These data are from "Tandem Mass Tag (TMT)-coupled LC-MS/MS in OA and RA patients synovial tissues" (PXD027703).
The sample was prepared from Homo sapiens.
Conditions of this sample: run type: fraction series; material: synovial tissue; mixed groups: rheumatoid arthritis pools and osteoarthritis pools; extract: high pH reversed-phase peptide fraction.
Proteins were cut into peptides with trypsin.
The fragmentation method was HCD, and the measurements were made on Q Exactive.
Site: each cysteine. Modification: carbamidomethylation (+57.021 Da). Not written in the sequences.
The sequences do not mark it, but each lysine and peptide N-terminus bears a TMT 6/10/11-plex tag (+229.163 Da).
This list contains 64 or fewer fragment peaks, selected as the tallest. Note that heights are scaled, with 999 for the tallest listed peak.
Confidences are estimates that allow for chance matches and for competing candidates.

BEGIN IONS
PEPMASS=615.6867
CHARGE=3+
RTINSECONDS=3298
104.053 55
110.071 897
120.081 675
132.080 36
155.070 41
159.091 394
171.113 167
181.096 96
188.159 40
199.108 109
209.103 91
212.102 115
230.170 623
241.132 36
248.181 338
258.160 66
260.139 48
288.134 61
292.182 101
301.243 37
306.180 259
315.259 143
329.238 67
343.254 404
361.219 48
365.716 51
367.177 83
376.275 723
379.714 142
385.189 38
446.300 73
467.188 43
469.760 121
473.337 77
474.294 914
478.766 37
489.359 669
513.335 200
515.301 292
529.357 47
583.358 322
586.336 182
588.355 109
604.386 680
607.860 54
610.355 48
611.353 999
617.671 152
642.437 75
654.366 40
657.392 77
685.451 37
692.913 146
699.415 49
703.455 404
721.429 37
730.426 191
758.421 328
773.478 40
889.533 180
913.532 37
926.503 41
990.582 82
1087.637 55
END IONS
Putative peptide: IMHFPTWVDLK, probability 99%
Modifications: only the fixed ones; Calculated monoisotopic mass: 1844.0424 Da; Precursor error: -2.3 ppm; From protein: ATP-dependent RNA helicase DDX1 (DDX1, Q92499); Residues whose order the peaks leave open: none
Marked peaks: 104.053 = immonium M; 110.071 = immonium H; 120.081 = immonium F; 159.091 = immonium W; 171.113 = internal PT-CO; 181.096 = internal PT-H2O; 199.108 = internal PT; 230.170 = whole tag; 260.139 = internal TW-CO; 288.134 = internal TW; 306.180 = b3²⁺; 315.259 = a1; 343.254 = b1; 367.177 = internal PTW-H2O; 376.275 = y1; 379.714 = b4²⁺; 385.189 = internal PTW; 446.300 = a2; 469.760 = b6-H2O²⁺; 474.294 = b2; 478.766 = b6²⁺; 489.359 = y2; 583.358 = a3; 604.386 = y3; 611.353 = b3; 703.455 = y4; 730.426 = a4; 758.421 = b4; 889.533 = y5; 990.582 = y6; 1087.637 = y7